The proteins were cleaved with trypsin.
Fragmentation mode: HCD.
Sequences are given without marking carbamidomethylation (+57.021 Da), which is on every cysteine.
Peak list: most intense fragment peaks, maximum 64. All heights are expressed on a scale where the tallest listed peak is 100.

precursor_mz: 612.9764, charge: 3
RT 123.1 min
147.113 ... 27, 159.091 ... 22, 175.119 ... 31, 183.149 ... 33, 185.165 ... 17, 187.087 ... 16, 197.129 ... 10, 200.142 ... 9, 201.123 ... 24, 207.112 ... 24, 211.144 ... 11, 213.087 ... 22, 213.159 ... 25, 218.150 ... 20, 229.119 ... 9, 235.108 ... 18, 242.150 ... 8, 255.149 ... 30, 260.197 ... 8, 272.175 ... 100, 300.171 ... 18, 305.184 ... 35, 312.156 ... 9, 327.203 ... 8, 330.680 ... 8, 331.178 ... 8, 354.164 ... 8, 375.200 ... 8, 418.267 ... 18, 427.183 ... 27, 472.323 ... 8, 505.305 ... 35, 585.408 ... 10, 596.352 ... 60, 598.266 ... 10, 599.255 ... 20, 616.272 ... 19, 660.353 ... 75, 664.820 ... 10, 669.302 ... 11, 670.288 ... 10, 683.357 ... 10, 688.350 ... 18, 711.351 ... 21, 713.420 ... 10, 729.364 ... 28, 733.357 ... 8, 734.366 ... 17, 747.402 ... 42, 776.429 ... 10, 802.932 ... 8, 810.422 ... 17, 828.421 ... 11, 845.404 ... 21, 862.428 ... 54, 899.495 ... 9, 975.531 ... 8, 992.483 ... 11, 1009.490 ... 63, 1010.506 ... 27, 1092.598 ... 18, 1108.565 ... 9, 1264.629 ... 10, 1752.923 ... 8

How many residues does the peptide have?
The peptide is 17 residues long.

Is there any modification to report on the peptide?
No modifications to list.

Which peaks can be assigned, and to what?
- 147.113: y1 +K
- 218.150: y2 +A
- 305.184: y3 +S
- 418.267: y4 +L
- 505.305: y5 +S
- 747.402: y7 +NQ
- 862.428: y8 +D
- 1009.490: y9 +F
- 1108.565: y10 +V
- 242.150: b2 +QL
- 616.272: b6
- 729.364: b7 +L
- 828.421: b8 +V
- 201.123: y2-NH3
- 845.404: y8-NH3
- 992.483: y9-NH3
- 354.164: b3-NH3
- 598.266: b6-H2O
- 599.255: b6-NH3
- 711.351: b7-H2O
- 810.422: b8-H2O
- 327.203: internal-GGLV

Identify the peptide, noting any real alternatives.
QLEMGGLVFDNQSLSAK (confidence 99%)

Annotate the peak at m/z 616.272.
m/z 616.272 is due to b6, that is, the first 6 residues (QLEMGG), charge 1+.